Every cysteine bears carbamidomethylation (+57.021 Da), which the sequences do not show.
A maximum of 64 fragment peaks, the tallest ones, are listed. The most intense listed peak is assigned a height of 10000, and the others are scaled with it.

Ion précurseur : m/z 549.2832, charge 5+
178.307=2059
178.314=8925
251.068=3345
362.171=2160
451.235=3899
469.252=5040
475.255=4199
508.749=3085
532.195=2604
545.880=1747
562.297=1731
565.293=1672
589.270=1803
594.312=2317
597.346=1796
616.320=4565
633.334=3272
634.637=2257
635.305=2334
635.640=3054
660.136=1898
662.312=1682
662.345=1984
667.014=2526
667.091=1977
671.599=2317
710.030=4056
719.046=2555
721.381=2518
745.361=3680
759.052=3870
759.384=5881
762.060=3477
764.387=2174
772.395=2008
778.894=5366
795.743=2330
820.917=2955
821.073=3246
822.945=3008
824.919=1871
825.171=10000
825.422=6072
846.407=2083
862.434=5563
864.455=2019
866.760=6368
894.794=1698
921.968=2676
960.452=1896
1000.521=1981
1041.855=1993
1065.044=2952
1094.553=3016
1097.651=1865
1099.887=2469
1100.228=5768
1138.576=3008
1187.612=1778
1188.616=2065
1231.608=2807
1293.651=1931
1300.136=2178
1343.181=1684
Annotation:
mz,ion
662.312,y6
862.434,y8 +SL
764.387,y21³⁺
589.270,z5
846.407,z8 +SLG
960.452,z9 +N
1187.612,z11 +KV
594.312,z11²⁺
772.395,z15²⁺
864.455,z17²⁺ +LA
921.968,z18²⁺ +D
667.014,z19³⁺ +R
710.030,z20³⁺ +E
759.052,z21³⁺ +F
821.073,z23³⁺ +EG
866.760,z24³⁺ +H
469.252,c4
616.320,c5 +F
745.361,c6 +E
451.235,c7²⁺ +R
508.749,c8²⁺ +D
565.293,c9²⁺ +L
721.381,c13²⁺
778.894,c14²⁺ +D
562.297,c15³⁺ +K
633.334,c17³⁺ +VN
662.345,c18³⁺ +S
719.046,c20³⁺ +LG
762.060,c21³⁺ +E
795.743,c22³⁺ +T
1188.616,z11+H
825.422,b15-H2O²⁺
545.880,prec-NH3⁵⁺
759.384,z21³⁺ M+1
Sequences that fit:
- KHEGFERDLAALGDKVNSLGETAER 99%
Mods: none
Molecular formula: C116H188N36O41
Monoisotopic mass: 2741.3733 Da
Explained intensity: 54%
Bond coverage: 19 of 24
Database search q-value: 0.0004
Source protein: Spectrin alpha chain, non-erythrocytic 1 (SPTAN1, Q13813)
Protein positions: 1274-1298
Residues the ladder does not order: E3-G4, A11-G13, A23-R25

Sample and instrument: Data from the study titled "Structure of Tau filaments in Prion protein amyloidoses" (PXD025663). Sample organism: Homo sapiens. Sample conditions: material: frontal cortex; clinical group: Alzheimer disease; extract: sarkosyl-insoluble Tau fraction. Enzyme used for proteolysis: trypsin. Setup: Orbitrap Fusion Lumos, EThcD.